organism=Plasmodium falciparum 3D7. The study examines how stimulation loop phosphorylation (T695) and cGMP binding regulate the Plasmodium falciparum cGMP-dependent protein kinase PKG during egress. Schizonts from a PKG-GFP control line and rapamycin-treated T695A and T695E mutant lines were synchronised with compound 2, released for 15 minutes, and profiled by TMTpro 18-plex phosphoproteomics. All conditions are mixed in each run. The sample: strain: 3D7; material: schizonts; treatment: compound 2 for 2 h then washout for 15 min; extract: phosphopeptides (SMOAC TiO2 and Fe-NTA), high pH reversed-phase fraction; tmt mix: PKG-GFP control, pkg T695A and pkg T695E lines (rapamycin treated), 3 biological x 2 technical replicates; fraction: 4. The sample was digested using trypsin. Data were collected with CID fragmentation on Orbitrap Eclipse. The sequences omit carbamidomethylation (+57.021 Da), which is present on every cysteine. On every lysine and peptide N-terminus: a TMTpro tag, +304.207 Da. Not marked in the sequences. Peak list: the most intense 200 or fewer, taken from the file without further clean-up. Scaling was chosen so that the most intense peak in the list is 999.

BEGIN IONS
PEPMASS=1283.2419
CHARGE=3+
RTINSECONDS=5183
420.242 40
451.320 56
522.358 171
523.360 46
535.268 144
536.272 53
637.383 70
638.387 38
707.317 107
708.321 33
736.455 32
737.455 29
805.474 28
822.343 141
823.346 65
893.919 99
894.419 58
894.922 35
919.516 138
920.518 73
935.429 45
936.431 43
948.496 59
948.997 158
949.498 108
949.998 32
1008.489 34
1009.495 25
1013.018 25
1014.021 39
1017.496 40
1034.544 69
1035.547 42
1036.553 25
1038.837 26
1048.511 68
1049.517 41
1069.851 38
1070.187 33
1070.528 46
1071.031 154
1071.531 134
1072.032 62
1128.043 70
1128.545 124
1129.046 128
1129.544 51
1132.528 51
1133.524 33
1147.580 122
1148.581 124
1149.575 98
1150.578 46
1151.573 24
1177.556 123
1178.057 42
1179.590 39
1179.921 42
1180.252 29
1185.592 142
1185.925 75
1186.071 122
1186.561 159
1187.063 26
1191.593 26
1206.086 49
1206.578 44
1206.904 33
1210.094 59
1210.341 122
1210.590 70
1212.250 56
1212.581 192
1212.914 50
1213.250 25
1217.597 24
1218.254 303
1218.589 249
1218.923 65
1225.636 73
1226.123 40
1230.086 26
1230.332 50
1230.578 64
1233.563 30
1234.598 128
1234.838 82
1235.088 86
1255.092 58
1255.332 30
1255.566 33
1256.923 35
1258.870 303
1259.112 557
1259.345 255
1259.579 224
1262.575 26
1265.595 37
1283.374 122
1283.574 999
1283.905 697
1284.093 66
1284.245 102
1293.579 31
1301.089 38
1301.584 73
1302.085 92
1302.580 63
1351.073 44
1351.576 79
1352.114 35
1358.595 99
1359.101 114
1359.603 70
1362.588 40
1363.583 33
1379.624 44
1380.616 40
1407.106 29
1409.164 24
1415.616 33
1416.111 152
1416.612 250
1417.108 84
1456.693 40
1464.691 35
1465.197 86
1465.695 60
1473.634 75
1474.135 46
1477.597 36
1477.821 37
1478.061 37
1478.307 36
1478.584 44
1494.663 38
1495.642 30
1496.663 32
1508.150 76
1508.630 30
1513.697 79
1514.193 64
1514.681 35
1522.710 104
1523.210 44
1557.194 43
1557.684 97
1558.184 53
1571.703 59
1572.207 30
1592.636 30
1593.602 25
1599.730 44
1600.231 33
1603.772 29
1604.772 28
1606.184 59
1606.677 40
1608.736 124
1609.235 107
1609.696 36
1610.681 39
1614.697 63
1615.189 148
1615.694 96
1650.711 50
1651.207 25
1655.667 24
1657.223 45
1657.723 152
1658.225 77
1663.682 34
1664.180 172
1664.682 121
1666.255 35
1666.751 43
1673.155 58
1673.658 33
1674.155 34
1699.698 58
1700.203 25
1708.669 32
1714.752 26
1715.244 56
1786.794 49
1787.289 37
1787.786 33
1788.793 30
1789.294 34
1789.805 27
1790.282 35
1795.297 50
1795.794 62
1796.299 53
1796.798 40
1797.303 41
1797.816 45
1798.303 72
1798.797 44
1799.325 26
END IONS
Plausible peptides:
1. DDGDDILVSKN[Deamidated]DEDDDDDDDNS[Phospho]VDAK [0.50]
2. DDGDDILVSKNDEDDDDDDDNS[Phospho]VDAK at M+1 [0.40]
Taxon: Plasmodium falciparum
Observed mass: 3846.704 Da
Peak assignments, assuming the first: 1416.61 b20^2 13C, 522.36 y2, 949.00 b12^2, 1071.03 b14^2, 1416.11 b20^2, 1657.72 y24^2 13C, 1615.19 b24-98^2 13C, 535.27 b2, 822.34 b5, 919.52 y6-98, 1071.53 b14^2 13C, 1234.60 b9, 1129.05 b15^2 13C, 1128.55 b15^2, 1148.58 b8 13C, 1177.56 b16-17^2, 1186.07 b16^2, 1147.58 b8, 1359.10 b19^2 13C, 949.50 b12^2 13C, 707.32 b4, 1358.60 b19^2, 1149.58 b8 13C2, 1557.68 b23-98^2 13C, 1615.69 b24-98^2 13C2, 1302.09 b18^2 13C2, 1465.20 y21-98^2 13C, 1417.11 b20^2 13C2, 1351.58 y18^2 13C, 1513.70 y21^2, 1658.23 y24^2 13C2, 920.52 y6-98 13C, 1301.58 b18^2 13C, 637.38 y3, 1359.60 b19^2 13C2, 1034.54 y7-98, 1048.51 b7, 823.35 b5 13C, 1514.19 y21^2 13C, 1614.70 b24-98^2, 1302.58 b18^2 13C3, 1072.03 b14^2 13C2, 1465.70 y21-98^2 13C2, 1606.18 b23^2, 451.32 y1, 1715.24 y25^2 13C, 536.27 b2 13C, 1558.18 b23-98^2 13C2, 1132.53 y7, 1129.54 b15^2 13C2, 523.36 y2 13C, 1150.58 b8 13C3, 1657.22 y24^2, 935.43 b6, 1379.62 y10-98, 1351.07 y18^2, 1557.19 b23-98^2, 936.43 b6 13C, 1035.55 y7-98 13C, 1178.06 b16-17^2 13C, 1049.52 b7 13C, 1362.59 y9, 1606.68 b23^2 13C, 420.24 b1, 1017.50 y6, 1380.62 y10-98 13C, 1301.09 b18^2, 1494.66 y11-98, 638.39 y3 13C, 1609.70 y12-98, 1477.60 y10, 1464.69 y21-98^2, 1663.68 b24^2, 708.32 b4 13C, 1363.58 y9 13C, 1133.52 y7 13C, 736.46 y4, 950.00 b12^2 13C2, 1592.64 y11, 737.46 y4 13C, 1407.11 b20-18^2, 805.47 y5-98, 1714.75 y25^2, 1036.55 y7-98 13C2